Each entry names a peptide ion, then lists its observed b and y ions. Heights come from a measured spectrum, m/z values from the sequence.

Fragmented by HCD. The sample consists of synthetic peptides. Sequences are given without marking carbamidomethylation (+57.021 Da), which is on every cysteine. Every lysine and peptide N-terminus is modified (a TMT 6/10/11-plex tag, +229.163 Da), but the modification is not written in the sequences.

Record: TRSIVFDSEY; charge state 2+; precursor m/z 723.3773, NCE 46
[182.081,70.5] y(1)
[331.218,22.7] b(1)
[393.755,29.5] b(5)^2
[467.290,22.7] b(6)^2
[487.319,25.0] b(2)
[524.803,100.0] b(7)^2
[574.351,27.3] b(3)
[687.435,50.0] b(4)
[786.503,29.5] b(5)
[933.572,9.1] b(6)
[1048.599,50.0] b(7)

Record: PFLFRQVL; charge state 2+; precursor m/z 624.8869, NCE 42
[132.102,11.0] y(1)
[231.170,14.0] y(2)
[327.223,3.0] b(1)
[445.776,52.0] b(5)^2
[474.291,59.0] b(2)
[509.805,14.0] b(6)^2
[515.330,9.0] y(4)
[587.375,100.0] b(3)
[662.398,16.0] y(5)
[734.444,34.0] b(4)
[775.482,11.0] y(6)
[890.545,9.0] b(5)
[922.551,13.0] y(7)

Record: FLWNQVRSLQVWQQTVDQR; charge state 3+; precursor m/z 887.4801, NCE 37
[175.119,13.0] y(1)
[303.178,100.0] y(2)
[377.239,16.0] b(1)
[490.323,10.0] b(2)
[587.340,3.0] b(7)^2
[618.321,3.0] y(5)
[676.402,4.0] b(3)
[687.398,3.0] b(9)^2
[746.379,3.0] y(6)
[751.427,10.0] b(10)^2
[800.962,8.0] b(11)^2
[894.001,8.0] b(12)^2
[918.503,5.0] b(5)
[958.031,5.0] b(13)^2
[1017.572,3.0] b(6)
[1022.060,4.0] b(14)^2
[1060.517,5.0] y(8)
[1179.631,11.0] b(17)^2
[1287.644,3.0] y(10)

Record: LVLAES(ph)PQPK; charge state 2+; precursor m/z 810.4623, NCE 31
[343.254,45.0] b(1)
[376.276,35.0] y(1)
[442.323,38.0] b(2)
[473.328,100.0] y(2)
[555.407,29.0] b(3)
[601.387,2.0] y(3)
[626.444,19.0] b(4)
[698.440,40.0] y(4)
[755.486,15.0] b(5)
[1178.602,3.0] y(8)